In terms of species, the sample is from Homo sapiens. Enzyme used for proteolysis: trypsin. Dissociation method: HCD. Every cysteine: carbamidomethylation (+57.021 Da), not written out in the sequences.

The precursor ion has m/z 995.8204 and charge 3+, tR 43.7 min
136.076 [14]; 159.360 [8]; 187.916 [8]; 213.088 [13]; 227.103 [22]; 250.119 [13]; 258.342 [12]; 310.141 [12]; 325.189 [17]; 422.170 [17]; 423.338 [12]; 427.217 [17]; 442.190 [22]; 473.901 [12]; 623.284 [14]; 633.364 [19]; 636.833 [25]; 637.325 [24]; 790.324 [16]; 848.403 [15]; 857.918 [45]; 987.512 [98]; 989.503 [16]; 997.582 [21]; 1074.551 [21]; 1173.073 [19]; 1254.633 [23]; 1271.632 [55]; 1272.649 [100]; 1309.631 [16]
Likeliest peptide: NYGSPINPSEIVPETN[Deamidated]PTSPAADGTQVTK (0.50); alternatively NYGSPINPSEIVPETNPTSPAADGTQVTK picked at isotope +1 (0.10); alternatively anything else (0.40)
The 1 Da shift has two readings: isotope or deamidation.
Neutral mass: 2984.439 Da
Peak annotations, assuming the first: 633.364: y6, 987.512: y10, 1074.551: y11, 1272.649: y13, 636.833: y13 2+, 857.918: y17 2+, 422.170: b4, 1271.632: b12, 1254.633: y13-H2O, 250.119: a2, 213.088: int N[Deamidated]P, 227.103: int PE, 325.189: int PIN, 136.076: Y immonium